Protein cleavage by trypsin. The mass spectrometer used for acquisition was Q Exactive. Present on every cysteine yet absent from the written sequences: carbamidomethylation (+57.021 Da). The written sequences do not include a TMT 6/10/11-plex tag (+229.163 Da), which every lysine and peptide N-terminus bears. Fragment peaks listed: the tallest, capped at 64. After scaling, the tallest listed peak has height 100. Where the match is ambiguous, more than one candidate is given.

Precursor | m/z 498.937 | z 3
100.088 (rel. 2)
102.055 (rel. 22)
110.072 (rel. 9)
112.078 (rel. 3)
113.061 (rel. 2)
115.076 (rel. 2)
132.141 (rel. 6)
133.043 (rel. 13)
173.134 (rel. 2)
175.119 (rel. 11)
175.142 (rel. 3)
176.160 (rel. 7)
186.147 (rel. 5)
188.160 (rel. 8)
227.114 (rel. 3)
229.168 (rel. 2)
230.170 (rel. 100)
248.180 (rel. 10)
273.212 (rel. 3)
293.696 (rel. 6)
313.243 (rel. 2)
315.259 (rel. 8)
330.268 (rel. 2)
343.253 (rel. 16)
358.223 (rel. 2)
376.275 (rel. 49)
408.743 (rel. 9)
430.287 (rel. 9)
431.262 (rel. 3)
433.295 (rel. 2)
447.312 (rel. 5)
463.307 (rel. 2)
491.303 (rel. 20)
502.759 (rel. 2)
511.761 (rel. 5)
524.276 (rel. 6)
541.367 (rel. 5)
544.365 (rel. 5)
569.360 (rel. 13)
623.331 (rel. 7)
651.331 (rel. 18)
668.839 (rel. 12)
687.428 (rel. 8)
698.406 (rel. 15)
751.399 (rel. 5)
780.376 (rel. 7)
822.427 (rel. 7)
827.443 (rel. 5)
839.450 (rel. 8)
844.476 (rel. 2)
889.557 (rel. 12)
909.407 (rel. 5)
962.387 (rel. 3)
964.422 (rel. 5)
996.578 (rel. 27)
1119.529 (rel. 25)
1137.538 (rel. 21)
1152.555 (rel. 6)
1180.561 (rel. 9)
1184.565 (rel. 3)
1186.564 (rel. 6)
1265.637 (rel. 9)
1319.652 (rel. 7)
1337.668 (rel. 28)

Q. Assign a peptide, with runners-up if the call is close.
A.
* ISREECDK - 0.99

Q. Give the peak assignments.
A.
immonium E: 102.055
immonium C(cam): 133.043
whole tag: 230.170
b3^2+: 293.696
a1: 315.259
b1: 343.253
b4^2+: 358.223
y1: 376.275
b2: 430.287
y2: 491.303
b6^2+: 502.759
b3-NH3: 569.360
y3: 651.331
b4-NH3: 698.406
y4: 780.376
b5-NH3: 827.443
b5: 844.476
y5: 909.407
b7: 1119.529
y7: 1152.555

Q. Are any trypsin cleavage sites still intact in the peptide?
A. 1 skipped, after R3.

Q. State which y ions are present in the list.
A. y1, y2, y3, y4, y5 and y7.

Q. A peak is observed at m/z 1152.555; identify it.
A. The ion y7 accounts for m/z 1152.555: the last 7 residues (SREECDK), charge 1+.

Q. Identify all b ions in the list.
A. b1, b2, b3, b4, b5, b6 and b7.